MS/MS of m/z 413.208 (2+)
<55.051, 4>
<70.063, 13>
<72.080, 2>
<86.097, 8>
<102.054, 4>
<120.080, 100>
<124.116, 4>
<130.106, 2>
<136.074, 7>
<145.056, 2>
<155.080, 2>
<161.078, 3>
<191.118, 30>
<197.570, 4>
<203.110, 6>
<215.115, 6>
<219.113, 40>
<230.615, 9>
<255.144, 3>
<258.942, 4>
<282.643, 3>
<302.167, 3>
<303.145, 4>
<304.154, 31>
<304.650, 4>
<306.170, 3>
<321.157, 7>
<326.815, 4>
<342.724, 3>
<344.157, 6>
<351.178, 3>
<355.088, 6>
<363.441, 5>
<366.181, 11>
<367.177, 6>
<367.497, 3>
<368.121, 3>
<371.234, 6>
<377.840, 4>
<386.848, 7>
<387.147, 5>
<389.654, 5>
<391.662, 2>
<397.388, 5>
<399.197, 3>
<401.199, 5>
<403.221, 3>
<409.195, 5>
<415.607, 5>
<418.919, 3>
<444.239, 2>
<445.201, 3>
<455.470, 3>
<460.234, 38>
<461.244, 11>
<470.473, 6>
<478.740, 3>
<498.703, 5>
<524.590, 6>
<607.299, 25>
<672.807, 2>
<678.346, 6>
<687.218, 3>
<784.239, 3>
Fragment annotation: 460.234 y4, 607.299 y5, 304.154 y5²⁺, 678.346 y6, 219.113 b2, 366.181 b3, 191.118 a2, 155.080 internal-PG, 70.063 immonium P, 120.080 immonium F
Peptide call: FAFPGMR, 60%
Neutral mass: 824.401 Da

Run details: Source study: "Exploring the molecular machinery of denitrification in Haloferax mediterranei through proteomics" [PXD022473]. Source organism: Haloferax mediterranei ATCC 33500. Recorded for this sample: strain: R-4 (ATCC 33500); material: membrane fraction (detergent micelles); genotype: wild type; treatment: anaerobic with 50 mM nitrate (denitrifying); time: 6 days anaerobic incubation; medium: 20% salt water with 0.5% yeast extract; extract: Triton X-100 solubilised membrane proteins; method: reversed-phase peptide LC, positive ESI QTOF, Auto MS/MS. The peptides result from digestion with trypsin. For these spectra the fragmentation method was CID.